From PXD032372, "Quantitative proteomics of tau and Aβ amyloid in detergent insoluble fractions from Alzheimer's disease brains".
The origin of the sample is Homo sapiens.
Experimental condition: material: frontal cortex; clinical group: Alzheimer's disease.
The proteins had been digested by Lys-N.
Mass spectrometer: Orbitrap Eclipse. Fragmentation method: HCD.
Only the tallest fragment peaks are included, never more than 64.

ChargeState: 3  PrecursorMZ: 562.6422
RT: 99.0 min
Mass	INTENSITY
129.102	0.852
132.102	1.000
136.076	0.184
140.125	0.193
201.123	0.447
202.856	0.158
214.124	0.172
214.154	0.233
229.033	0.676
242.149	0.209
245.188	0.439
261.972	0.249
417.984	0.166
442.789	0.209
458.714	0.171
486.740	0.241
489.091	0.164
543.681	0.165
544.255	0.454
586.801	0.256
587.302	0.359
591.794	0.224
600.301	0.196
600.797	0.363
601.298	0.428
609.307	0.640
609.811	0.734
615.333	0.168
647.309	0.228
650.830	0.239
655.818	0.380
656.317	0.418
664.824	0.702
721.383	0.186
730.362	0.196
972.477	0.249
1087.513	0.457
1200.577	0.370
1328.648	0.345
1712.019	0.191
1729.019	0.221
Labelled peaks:
132.10 y1
245.19 y2
615.33 b5
730.36 b6
972.48 b8
486.74 b8²⁺
1087.51 b9
544.26 b9²⁺
1200.58 b10
600.80 b10²⁺
1328.65 b11
664.82 b11²⁺
721.38 b12²⁺
591.79 b10-H2O²⁺
655.82 b11-H2O²⁺
656.32 b11-NH3²⁺
214.15 int LQ-CO
242.15 int LQ
601.30 b10²⁺+i
Likeliest peptide: KWDGKDLEDLQILI - near certain
PTMs: none
Chemical formula: C77H124N18O24
Theoretical neutral mass: 1684.9036 Da
Error: +0.7 ppm
Species: Homo sapiens
Precursor neutral mass: 1684.905 Da